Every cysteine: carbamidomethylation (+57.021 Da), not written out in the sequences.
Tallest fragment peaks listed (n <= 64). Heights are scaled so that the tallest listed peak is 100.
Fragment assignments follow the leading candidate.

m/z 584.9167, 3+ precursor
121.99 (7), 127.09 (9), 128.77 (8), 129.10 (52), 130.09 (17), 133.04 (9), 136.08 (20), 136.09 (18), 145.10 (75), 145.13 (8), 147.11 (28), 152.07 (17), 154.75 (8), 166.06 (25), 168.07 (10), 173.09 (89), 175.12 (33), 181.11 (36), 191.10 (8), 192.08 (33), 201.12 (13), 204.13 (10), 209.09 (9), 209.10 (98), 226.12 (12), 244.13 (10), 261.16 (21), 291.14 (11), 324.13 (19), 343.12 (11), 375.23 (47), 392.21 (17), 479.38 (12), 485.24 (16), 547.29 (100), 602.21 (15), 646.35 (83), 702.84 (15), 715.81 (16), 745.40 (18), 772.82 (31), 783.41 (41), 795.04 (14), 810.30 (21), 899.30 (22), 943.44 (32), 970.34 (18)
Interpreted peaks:
175.12: y1+ +R
375.23: y3+ +TV
547.29: y5+ +GD
646.35: y6+ +V
783.41: y7+ +H
392.21: y7++
943.44: y8+ +C
772.82: y13++
209.10: b2+ +AH
324.13: b3+ +D
810.30: b7+
970.34: b8+ +C
181.11: a2+
201.12: TV internal
133.04: immonium C(cam)
Likeliest peptide: AHDENNECHVGDTVR [very strong]
Calculated monoisotopic mass: 1751.7282 Da; Intensity explained: 48%; Bonds covered: 8 of 14; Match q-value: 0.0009

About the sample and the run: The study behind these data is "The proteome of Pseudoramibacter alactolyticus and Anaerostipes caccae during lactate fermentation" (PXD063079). Species listed for the study: Anaerostipes caccae and Pseudoramibacter alactolyticus. The sample: material: cells; time: mid-exponential phase. Protease used: trypsin. Precursors were fragmented using HCD; instrument: Q Exactive.